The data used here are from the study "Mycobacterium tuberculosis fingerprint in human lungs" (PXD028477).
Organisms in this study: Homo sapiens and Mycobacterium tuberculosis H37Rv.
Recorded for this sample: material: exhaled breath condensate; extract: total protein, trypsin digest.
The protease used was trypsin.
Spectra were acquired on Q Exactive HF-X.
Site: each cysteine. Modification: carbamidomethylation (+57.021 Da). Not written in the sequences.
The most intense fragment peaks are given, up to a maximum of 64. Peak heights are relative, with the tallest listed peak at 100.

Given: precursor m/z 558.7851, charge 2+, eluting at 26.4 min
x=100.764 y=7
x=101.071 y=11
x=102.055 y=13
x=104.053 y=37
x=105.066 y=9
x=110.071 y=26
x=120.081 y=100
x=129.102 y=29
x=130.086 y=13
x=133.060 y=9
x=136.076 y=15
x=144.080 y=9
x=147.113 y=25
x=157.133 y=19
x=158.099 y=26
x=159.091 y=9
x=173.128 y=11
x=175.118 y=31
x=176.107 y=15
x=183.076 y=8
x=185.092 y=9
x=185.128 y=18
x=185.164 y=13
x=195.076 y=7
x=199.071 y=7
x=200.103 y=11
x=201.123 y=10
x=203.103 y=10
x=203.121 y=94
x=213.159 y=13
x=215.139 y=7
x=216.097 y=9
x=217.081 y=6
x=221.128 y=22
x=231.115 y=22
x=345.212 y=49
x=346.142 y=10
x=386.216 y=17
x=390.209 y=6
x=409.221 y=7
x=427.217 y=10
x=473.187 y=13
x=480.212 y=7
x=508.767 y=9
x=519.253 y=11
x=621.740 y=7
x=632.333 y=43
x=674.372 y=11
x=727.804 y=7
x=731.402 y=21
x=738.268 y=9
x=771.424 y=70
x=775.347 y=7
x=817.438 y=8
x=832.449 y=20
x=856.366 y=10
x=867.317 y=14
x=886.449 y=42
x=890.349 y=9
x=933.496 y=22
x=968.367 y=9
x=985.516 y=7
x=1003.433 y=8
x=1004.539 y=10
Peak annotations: immonium E = 102.055, immonium M = 104.053, y1-H2O = 129.102, y1-NH3 = 130.086, y1 = 147.113, a2 = 203.121, b2 = 231.115, y3 = 345.212, b3 = 346.142, y7^2 = 386.216, internal-PSIE = 427.217, y6 = 674.372, y7 = 771.424, y8 = 886.449, y9 = 985.516
Best candidate: MVDPSIEPTK (0.99)
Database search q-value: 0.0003; From protein: Alpha/beta hydrolase (Rv0272c, P95229); Position in protein: 253-262; Organism: Mycobacterium tuberculosis; Measured neutral mass: 1115.556 Da